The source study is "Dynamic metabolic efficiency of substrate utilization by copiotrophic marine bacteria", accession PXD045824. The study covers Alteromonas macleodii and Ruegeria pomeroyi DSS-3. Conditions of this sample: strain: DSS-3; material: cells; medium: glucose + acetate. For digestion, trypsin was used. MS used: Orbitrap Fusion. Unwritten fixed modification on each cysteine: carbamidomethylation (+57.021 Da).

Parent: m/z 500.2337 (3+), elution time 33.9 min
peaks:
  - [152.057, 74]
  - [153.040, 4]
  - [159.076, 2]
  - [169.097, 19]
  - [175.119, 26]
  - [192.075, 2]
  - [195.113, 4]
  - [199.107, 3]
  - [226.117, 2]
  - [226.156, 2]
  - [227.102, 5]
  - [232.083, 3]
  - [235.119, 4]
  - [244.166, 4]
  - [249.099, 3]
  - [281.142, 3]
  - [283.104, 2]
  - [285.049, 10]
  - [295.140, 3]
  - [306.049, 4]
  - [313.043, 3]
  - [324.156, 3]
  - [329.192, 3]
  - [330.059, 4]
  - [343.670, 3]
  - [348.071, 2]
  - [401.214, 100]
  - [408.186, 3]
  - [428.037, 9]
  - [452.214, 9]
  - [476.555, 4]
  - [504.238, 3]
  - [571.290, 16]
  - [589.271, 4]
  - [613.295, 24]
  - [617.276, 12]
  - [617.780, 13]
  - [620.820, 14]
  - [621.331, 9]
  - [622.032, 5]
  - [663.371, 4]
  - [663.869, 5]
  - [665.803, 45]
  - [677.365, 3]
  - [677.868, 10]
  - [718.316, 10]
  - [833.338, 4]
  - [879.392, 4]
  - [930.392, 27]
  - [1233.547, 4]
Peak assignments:
175.119 → y1 +R
401.214 → y3 +PE
613.295 → y5 +PD
879.392 → y7 +HE
1233.547 → y10 +PEQ
617.276 → y10^2+
665.803 → y11^2+ +P
476.555 → y12^3+ +P
169.097 → b2 +AP
589.271 → b11-H2O^2+
195.113 → internal PP
199.107 → internal PE-CO
227.102 → internal PE
324.156 → internal PPE
452.214 → internal PPEQ
718.316 → internal PPEQHE
617.780 → y10^2+ M+1
Potential peptides:
#1 APPPEQHEPDPER [near certain, 99%]
Modified residues: none
Chemical formula: C64H95N19O23
Error: -3.7 ppm
Bonds covered: 7 of 12
Species: Ruegeria pomeroyi
Observed mass: 1497.679 Da
Order taken from the database: P4-Q6, H7-E8, P9-D10, P11-E12